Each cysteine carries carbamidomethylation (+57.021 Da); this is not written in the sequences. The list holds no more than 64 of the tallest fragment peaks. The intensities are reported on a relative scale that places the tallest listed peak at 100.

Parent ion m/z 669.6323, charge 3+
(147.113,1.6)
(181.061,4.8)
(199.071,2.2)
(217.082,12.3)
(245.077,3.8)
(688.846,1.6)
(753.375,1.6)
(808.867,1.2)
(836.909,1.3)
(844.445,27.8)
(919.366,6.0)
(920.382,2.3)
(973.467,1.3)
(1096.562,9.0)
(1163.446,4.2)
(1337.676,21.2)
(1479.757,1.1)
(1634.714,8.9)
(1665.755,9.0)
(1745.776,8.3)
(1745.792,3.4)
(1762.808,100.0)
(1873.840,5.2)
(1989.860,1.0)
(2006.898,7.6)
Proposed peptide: DEPCENFRDVRPNACK, probability 0.90
Molecular formula: C81H127N27O29S2
Mass error: +0.8 ppm
Matched intensity: 69%
Cleavages seen: 6 of 15
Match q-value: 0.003
From protein: ShKT domain-containing protein (NEMVEDRAFT_v1g241092, A7RW24)
Position in protein: 27-42
Taxon: Nematostella vectensis
Termini: one end was not made by the enzyme
Residues whose order the peaks leave open: D1-E2, N6-D9, V10-C15
Ions assigned: y14 = 1762.808, y7 = 844.445, a2 = 217.082, y13 = 1665.755, y15-18 = 1873.840, b9 = 1163.446, b2 = 245.077, y14-17 = 1745.792, y12^2+ = 753.375, y1 = 147.113, y11^2+ = 688.846

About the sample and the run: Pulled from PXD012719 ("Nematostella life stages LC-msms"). The analysed material came from Nematostella vectensis. Enzyme: trypsin. Acquired on Q Exactive. Multiply charged fragments may be listed at their singly charged m/z, since the data were charge-deconvoluted.